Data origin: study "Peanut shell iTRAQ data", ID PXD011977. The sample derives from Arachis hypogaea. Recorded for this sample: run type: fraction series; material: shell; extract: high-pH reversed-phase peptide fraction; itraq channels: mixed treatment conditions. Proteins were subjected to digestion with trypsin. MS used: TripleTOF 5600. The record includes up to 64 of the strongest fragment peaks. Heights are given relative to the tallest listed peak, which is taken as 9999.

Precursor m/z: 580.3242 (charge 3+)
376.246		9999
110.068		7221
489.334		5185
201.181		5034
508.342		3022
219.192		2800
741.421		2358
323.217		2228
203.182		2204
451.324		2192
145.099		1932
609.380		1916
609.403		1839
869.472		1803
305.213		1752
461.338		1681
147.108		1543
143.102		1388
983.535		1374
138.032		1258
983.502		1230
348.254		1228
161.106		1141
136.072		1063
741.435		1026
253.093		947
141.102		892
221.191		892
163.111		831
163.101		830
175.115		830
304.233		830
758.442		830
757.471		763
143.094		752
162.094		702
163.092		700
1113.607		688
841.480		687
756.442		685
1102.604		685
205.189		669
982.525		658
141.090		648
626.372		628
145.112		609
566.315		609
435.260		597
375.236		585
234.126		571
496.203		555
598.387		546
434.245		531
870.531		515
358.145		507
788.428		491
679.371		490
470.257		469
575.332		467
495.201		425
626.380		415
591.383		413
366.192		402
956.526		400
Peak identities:
305.213  intact tag
348.254  a1
376.246  b1
451.324  y1
461.338  a2
489.334  b2
508.342  y2
591.383  y3-18
598.387  a3
609.380  y3
741.421  b4
756.442  y4
841.480  a5
869.472  b5
983.535  b6
ID: [iTRAQ8plex]-AIHDQNFTGK[iTRAQ8plex] 0.99
Elemental formula: C63[13C]14H123N21[15N]2O22
Monoisotopic mass: 1737.9623 Da
Share of listed intensity explained: 39%
Precursor neutral mass: 1737.951 Da
Stretches of unproven order: H3-D4